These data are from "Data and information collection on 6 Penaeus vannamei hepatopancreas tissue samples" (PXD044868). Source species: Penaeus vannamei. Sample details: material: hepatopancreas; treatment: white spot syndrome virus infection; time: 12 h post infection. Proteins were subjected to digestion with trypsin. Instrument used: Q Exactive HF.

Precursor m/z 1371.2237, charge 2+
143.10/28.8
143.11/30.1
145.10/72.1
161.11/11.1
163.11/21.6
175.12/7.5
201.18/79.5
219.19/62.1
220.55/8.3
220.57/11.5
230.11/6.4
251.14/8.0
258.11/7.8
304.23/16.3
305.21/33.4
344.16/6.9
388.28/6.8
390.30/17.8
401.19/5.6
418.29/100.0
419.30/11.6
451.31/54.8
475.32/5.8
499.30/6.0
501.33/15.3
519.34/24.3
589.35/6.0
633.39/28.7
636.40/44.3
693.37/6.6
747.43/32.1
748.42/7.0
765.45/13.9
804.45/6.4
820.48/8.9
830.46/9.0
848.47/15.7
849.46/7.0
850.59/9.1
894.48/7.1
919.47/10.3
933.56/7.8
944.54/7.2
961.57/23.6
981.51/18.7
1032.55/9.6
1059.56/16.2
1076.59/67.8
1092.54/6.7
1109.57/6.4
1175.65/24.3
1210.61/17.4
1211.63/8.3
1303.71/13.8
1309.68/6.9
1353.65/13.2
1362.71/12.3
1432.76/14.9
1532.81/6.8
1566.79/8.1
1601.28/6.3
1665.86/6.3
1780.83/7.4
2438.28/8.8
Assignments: [(451.31, "y1"), (636.40, "y3"), (765.45, "y4"), (894.48, "y5"), (981.51, "y6"), (1109.57, "y7"), (1210.61, "y8"), (1309.68, "y9"), (1566.79, "y11"), (1665.86, "y12"), (418.29, "b1"), (519.34, "b2"), (633.39, "b3"), (747.43, "b4"), (848.47, "b5"), (961.57, "b6"), (1076.59, "b7"), (1175.65, "b8"), (1303.71, "b9"), (1432.76, "b10"), (748.42, "y4-NH3"), (1092.54, "y7-NH3"), (501.33, "b2-H2O"), (830.46, "b5-H2O"), (944.54, "b6-NH3"), (1059.56, "b7-NH3"), (390.30, "a1"), (820.48, "a5"), (933.56, "a6"), (1362.71, "p-NH3²⁺"), (230.11, "int(TQ)"), (258.11, "int(QE)"), (305.21, "tag ion")]
Best hit: (itraq8)-LTNNTLDVQEVTQSEEGQK(itraq8), probability 99%
Modified residues: an iTRAQ 8-plex tag on the N-terminus and an iTRAQ 8-plex tag on K19 | Elemental formula: C101[13C]14H193N31[15N]2O43 | Theoretical neutral mass: 2740.4340 Da | Precursor mass error: -0.4 ppm | Explained intensity: 58% | Precursor neutral mass: 2740.433 Da